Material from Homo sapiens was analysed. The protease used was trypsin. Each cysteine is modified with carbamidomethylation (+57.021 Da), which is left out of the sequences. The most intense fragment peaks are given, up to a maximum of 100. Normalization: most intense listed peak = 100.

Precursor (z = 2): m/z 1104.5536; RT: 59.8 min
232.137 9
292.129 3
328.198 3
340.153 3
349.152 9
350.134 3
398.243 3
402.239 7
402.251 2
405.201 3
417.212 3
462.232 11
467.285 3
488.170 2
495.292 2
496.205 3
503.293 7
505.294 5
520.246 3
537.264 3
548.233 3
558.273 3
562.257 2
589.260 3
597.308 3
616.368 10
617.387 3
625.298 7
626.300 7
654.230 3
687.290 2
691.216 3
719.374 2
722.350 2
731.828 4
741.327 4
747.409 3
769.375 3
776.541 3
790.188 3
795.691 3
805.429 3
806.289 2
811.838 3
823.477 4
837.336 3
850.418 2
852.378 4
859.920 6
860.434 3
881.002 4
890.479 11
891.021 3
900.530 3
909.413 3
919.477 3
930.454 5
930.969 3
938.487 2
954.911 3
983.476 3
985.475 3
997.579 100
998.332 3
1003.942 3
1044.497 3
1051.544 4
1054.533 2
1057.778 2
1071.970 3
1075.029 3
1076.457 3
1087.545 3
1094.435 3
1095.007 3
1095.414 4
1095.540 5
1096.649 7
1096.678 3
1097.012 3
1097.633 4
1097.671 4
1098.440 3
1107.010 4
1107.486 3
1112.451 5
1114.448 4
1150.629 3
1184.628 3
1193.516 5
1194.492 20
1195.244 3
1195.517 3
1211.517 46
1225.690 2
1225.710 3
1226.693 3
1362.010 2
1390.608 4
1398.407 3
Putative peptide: GYQLYDNEEVPGGGIITGIGR
Confidence in the match: 99%
Could also be: none close
Formula: C97H150N26O33 | Calculated mass: 2207.0859 Da | Precursor error: +3.1 ppm | Cleavages seen: 11 of 20 | Taxon: Homo sapiens | Peptide ends: one end was not made by the enzyme
Annotated peaks: 232.137 (y2), 292.129 (internal-YQ), 328.198 (y3-NH3), 349.152 (b3), 402.251 (y4), 462.232 (b4), 495.292 (internal-PGGGII), 503.293 (y5), 616.368 (y6), 625.298 (b5), 837.336 (b7-NH3), 900.530 (y10), 997.579 (y11), 1094.435 (b9-H2O), 1095.414 (b9-NH3), 1095.540 (parent-H2O^2), 1096.649 (y12), 1112.451 (b9), 1193.516 (b10-H2O), 1194.492 (b10-NH3), 1211.517 (b10), 1225.690 (y13), 1226.693 (y13 isotope)